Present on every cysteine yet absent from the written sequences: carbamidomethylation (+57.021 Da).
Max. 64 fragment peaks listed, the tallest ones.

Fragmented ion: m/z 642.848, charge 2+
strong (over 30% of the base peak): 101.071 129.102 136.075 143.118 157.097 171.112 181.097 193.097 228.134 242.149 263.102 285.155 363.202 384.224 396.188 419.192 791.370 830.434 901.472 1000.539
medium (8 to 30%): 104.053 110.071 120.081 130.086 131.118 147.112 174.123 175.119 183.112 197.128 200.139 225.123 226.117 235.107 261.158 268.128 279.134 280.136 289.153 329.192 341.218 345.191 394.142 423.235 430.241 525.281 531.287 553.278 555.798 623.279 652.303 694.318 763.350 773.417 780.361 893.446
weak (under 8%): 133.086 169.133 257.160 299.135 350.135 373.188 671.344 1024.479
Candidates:
1. (+43.01)-LQVAGEITTGPR, 99%
Modified residues: carbamylation on the N-terminus; Neutral mass: 1283.681 Da
Matched peaks: 175.119 = y_1, 329.192 = y_3, 430.241 = y_4, 531.287 = y_5, 773.417 = y_7, 830.434 = y_8, 901.472 = y_9, 1000.539 = y_10, 157.097 = b_1, 285.155 = b_2, 384.224 = b_3, 555.798 = y_11-18^2, 268.128 = b_2-17, 129.102 = a_1, 257.160 = a_2, 228.134 = internal VAG, 101.071 = imm(Q)

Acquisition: Species sampled: Homo sapiens. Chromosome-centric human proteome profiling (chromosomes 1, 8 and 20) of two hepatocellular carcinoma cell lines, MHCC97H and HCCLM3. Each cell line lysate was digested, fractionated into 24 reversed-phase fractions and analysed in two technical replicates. The sample: run type: fraction series; strain: MHCC97H; material: cells; health: hepatocellular carcinoma; method: Q Exactive, data-dependent LC-MS/MS. Fragmentation by HCD.